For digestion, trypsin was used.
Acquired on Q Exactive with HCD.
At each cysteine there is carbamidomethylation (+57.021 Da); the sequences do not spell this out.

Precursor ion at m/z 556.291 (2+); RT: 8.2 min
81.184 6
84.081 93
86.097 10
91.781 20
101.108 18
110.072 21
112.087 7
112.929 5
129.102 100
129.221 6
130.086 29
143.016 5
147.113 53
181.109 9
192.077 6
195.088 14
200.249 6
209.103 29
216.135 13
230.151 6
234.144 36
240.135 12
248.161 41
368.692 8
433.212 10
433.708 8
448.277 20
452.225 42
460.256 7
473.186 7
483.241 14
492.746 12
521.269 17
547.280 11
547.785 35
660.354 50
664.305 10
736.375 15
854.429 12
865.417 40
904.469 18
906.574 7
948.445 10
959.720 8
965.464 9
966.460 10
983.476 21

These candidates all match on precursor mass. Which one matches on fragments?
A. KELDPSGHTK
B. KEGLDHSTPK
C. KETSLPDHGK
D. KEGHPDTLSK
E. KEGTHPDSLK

Option D, KEGHPDTLSK.

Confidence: 99%
Annotated peaks: 129.102 (y1-H2O), 84.081 (K-NH3 immonium), 147.113 (y1), 660.354 (y6), 452.225 (b4), 234.144 (y2), 547.785 (p-NH3++), 130.086 (y1-NH3), 983.476 (y9), 110.072 (H immonium), 448.277 (y4), 101.108 (a1), 195.088 (int(GH)), 483.241 (b9++), 216.135 (y2-H2O), 854.429 (y8), 240.135 (b2-H2O), 547.280 (p-H2O++), 664.305 (b6), 966.460 (y9-NH3), 948.445 (b9-NH3), 86.097 (L/I immonium), 965.464 (b9), 230.151 (a2)